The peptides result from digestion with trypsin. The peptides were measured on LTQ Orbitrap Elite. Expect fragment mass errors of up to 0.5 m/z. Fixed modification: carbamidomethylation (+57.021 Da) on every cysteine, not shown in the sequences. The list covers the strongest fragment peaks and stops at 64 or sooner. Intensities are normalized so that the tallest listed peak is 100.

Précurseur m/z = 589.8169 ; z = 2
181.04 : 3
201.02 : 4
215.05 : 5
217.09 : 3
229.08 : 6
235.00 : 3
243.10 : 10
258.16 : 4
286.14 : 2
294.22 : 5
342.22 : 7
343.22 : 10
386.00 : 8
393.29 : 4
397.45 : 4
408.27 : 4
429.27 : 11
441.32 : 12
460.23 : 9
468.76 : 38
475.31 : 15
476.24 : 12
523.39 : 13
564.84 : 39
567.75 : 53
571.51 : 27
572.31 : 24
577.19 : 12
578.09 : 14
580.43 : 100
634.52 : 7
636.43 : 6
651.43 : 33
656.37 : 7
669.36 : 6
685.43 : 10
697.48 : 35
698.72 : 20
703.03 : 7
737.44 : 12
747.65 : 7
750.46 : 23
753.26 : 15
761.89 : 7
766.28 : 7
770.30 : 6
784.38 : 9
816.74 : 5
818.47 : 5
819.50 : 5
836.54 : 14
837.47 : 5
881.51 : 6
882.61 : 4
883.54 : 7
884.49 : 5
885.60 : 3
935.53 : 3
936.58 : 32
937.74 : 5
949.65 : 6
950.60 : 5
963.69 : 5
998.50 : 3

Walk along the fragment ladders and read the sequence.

The precursor has m/z 589.8169 and charge 2+, which gives a neutral mass of 1177.619 Da.

Series: y; read from: C-terminus; start: water plus a proton (19.018):
y2 294.22: +275.20 = possibly C(+57.02) + D, or F + K/Q, or K/Q + M(+15.99) (order not shown)
y3 408.27: +114.05 = N
y4 523.39: +115.12 = D
y5 651.43: +128.04 = K/Q
y6 750.46: +99.03 = V
y7 936.58: +186.12 = W
Delta mass, final y ion to intact peptide (MH+): 242.05 = possibly E + L/I, or K/Q + N (order not shown)

Reading from the N-terminal end, the b series starts at a proton (1.007):
b2 243.10: +242.09 = possibly E + L/I, or K/Q + N (order not shown)
b3 429.27: +186.17 = W
b5 656.37: +227.10 = possibly A + R, or K/Q + V, or L/I + N (order not shown)
b? 998.50: +342.13 = possibly R + W (order not shown)
Interval from the last b ion to the full peptide (MH+ less H2O): 162.12 = a stretch that the mass alone does not identify

Joining the ladders at b 998.50 and y 294.22: 113.09 = L/I

Partial sequence: {242.09}WV(K/Q)DNL{162.12}. I and L are not distinguished.

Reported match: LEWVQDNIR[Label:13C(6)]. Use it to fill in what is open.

- LE: calculated 242.127, observed 242.09
- R[Label:13C(6)]: calculated 162.121, observed 162.12
Its calculated mass is 1177.619 Da, and the precursor gives 1177.619.

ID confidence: secure, 99%
Peak annotations: 243.10 = b2+; 294.22 = y2+; 408.27 = y3+; 429.27 = b3+; 468.76 = y7++; 523.39 = y4+; 580.43 = parent-H2O++; 651.43 = y5+; 656.37 = b5+; 750.46 = y6+; 936.58 = y7+; 937.74 = y7+ isotope; 998.50 = b8+